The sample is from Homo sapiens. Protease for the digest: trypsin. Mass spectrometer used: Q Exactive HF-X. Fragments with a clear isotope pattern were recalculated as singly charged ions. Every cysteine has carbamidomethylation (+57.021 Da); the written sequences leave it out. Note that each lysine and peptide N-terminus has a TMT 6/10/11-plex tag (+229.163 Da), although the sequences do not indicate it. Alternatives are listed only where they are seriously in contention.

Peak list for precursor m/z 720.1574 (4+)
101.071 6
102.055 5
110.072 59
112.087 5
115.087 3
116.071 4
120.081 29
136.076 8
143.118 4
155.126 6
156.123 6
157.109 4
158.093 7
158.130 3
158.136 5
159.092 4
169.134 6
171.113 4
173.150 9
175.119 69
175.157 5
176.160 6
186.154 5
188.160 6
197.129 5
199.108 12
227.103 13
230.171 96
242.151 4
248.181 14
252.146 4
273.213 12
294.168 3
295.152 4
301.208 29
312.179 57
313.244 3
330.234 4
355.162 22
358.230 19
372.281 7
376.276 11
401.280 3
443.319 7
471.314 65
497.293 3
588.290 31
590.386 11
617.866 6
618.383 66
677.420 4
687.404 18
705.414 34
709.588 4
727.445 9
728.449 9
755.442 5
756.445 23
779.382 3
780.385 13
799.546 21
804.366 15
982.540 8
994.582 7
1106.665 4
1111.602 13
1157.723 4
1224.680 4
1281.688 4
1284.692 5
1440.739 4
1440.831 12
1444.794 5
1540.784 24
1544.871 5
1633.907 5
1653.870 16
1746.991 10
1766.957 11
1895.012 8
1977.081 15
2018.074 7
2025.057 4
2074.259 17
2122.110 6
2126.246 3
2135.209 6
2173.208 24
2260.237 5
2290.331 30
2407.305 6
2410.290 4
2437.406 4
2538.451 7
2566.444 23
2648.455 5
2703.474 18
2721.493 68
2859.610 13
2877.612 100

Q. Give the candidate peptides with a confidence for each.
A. AVAFSPVTELKKDTDFEHR
Probability: 0.99

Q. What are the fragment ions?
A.
102.055: imm. E
110.072: imm. H
112.087: imm. R-17
120.081: imm. F
143.118: internal VA-28
157.109: y1-18
158.093: y1-17
169.134: internal PV-28
171.113: internal VA
175.119: y1
197.129: internal PV
230.171: tag ion
273.213: a1
294.168: y2-18
295.152: y2-17
301.208: b1
312.179: y2
372.281: a2
443.319: a3
471.314: b3
588.290: y4
590.386: a4
618.383: b4
677.420: a5
687.404: b5-18
705.414: b5
804.366: y6
1633.907: y9
1746.991: y10
1977.081: y12
2074.259: b13
2173.208: y14
2260.237: y15
2290.331: b15
2407.305: y16
2437.406: b16
2538.451: a17
2566.444: b17
2877.612: p

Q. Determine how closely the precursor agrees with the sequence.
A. The calculated m/z is 720.1574, so the error is 0.0 ppm.